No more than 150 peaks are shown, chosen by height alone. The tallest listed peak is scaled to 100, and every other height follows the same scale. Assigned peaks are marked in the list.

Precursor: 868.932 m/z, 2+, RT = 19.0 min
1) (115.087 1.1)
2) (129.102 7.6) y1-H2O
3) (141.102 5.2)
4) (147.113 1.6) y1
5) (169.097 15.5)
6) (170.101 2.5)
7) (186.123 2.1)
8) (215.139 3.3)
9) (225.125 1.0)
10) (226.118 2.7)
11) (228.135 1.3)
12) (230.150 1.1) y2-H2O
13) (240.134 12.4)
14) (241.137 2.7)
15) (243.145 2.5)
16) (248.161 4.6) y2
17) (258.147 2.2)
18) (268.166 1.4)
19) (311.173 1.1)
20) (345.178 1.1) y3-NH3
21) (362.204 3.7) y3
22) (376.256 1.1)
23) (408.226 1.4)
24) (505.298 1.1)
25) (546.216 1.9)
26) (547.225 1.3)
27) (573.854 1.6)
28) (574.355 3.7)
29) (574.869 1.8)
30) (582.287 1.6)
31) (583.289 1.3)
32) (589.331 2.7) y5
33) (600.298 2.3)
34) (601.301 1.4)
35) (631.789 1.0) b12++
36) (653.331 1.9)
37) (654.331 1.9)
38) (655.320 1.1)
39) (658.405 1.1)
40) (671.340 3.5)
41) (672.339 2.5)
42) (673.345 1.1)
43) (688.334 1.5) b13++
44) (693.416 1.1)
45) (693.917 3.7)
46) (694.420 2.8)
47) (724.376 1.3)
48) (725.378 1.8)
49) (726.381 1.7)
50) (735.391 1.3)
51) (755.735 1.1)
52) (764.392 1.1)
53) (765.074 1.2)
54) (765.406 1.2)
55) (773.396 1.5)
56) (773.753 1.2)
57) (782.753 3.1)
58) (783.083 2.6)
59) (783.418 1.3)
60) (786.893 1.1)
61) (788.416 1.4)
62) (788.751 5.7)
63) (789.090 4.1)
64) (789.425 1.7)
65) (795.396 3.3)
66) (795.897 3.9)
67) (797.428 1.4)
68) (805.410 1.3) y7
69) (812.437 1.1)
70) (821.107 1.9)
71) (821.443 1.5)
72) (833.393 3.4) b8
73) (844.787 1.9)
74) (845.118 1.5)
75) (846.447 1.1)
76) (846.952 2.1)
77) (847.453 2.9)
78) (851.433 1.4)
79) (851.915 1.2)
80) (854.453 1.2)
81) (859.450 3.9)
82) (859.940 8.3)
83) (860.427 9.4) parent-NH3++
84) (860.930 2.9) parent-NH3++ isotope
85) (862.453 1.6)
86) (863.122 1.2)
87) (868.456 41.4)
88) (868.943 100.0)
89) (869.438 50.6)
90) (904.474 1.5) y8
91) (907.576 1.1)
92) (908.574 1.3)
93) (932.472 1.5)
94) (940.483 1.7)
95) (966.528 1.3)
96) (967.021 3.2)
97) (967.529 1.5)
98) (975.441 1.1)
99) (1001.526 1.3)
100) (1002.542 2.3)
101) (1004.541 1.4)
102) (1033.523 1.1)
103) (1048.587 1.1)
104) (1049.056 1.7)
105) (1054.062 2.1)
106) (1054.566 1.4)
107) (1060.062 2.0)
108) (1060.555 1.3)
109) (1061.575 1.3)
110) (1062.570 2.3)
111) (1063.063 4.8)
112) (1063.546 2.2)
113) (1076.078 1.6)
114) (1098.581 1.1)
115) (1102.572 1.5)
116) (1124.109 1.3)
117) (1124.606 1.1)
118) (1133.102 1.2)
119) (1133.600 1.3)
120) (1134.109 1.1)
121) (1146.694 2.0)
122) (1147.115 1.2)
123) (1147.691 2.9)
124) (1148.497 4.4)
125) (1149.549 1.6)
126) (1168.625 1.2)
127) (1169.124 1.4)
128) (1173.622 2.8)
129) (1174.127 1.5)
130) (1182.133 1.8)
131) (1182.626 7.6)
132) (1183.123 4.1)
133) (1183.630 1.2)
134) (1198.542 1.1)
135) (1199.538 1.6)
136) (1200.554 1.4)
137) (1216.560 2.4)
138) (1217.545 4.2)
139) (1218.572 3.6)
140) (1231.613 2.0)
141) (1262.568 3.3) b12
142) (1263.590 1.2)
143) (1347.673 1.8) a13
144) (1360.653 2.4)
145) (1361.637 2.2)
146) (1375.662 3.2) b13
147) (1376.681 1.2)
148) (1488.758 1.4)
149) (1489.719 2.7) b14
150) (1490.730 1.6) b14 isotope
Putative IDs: {"TRAGQFGDVTDNINTK": 0.90}
PTMs: none
Intensity explained: 11%
Source protein: 2-isopropylmalate synthase (leuA, B2ULC1)
Organism: Akkermansia muciniphila
Measured neutral mass: 1735.849 Da
Residues the ladder does not order: T1-D8, T10-D11

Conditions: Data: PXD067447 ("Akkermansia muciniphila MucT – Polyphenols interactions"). Material from Akkermansia muciniphila ATCC BAA-835 was analysed. Proteins were subjected to digestion with trypsin. Spectra from Orbitrap Exploris 480, fragmentation method HCD.